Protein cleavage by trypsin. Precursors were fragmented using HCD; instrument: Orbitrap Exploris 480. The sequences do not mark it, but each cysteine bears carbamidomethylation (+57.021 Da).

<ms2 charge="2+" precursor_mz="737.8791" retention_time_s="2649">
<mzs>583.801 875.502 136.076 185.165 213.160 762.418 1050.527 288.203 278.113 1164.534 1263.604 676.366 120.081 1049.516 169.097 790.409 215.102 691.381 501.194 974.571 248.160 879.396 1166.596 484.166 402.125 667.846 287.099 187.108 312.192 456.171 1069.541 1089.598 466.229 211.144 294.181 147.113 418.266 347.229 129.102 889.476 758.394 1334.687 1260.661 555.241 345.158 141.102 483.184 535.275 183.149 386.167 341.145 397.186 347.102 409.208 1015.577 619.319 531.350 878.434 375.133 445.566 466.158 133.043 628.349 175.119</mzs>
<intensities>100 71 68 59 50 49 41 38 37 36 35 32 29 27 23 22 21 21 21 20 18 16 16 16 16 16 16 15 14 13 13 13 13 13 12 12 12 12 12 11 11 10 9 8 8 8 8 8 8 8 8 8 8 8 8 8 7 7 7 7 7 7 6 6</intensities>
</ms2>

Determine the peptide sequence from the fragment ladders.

Precursor m/z = 737.8791, charge = 2+, neutral mass = 1473.744 Da.

From a start of water plus a proton (19.018), the y ions read from the C-terminal end:
y1 147.113: +128.095 = K
y2 248.160: +101.047 = T
y3 347.229: +99.069 = V
y4 418.266: +71.037 = A
y5 531.350: +113.084 = L/I
y6 691.381: +160.031 = C(+57.02)
y7 762.418: +71.037 = A
y8 875.502: +113.084 = L/I
y9 974.571: +99.069 = V
y10 1089.598: +115.027 = D
y12 1260.661: +171.063 = possibly G + N (order not shown)
From the final y ion to the whole peptide (MH+): 214.09 = possibly D + V (order not shown)

b ladder from the N-terminus, baseline proton = 1.007:
b2 215.102: +214.095 = possibly D + V (order not shown)
b4 386.167: +171.065 = possibly G + N (order not shown)
b5 501.194: +115.027 = D

Result: <214.095><171.065>DVLACLAVTK, incomplete where a mass is shown. Any L could be I.

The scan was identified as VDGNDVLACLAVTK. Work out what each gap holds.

- VD: calculated 214.095, observed 214.095
- GN: calculated 171.064, observed 171.065
The whole peptide comes to 1473.750 Da, against 1473.744 measured.

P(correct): 99%
Ion assignments: 147.113 (y1 +K) | 248.160 (y2 +T) | 347.229 (y3 +V) | 418.266 (y4 +A) | 531.350 (y5 +L) | 691.381 (y6 +C) | 762.418 (y7 +A) | 875.502 (y8 +L) | 974.571 (y9 +V) | 1089.598 (y10 +D) | 1260.661 (y12 +GN) | 215.102 (b2 +VD) | 386.167 (b4 +GN) | 501.194 (b5 +D) | 129.102 (y1-H2O) | 483.184 (b5-H2O) | 484.166 (b5-NH3) | 187.108 (a2) | 287.099 (DGN internal) | 345.158 (LAC internal) | 402.125 (DGND internal) | 133.043 (immonium C(cam))